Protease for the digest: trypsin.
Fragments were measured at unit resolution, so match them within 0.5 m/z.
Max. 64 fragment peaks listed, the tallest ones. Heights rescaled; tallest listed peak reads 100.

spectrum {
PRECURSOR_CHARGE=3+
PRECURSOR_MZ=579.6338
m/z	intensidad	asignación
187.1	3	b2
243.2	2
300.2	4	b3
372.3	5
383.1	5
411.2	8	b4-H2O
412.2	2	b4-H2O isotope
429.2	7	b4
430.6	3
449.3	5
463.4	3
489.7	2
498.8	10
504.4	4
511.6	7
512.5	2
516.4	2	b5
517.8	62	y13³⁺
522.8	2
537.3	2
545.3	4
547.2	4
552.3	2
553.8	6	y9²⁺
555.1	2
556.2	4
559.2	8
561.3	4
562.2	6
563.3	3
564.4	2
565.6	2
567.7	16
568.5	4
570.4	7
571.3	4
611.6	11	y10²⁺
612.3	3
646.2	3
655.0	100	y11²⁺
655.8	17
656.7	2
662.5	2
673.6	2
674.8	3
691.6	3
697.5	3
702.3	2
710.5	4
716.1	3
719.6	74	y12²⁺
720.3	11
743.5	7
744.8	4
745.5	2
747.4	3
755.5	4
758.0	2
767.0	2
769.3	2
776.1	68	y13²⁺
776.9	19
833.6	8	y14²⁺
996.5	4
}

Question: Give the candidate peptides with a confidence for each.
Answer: ADLESDVFFEKPALR (confident, 99%)

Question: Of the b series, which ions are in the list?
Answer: b2, b3, b4 and b5.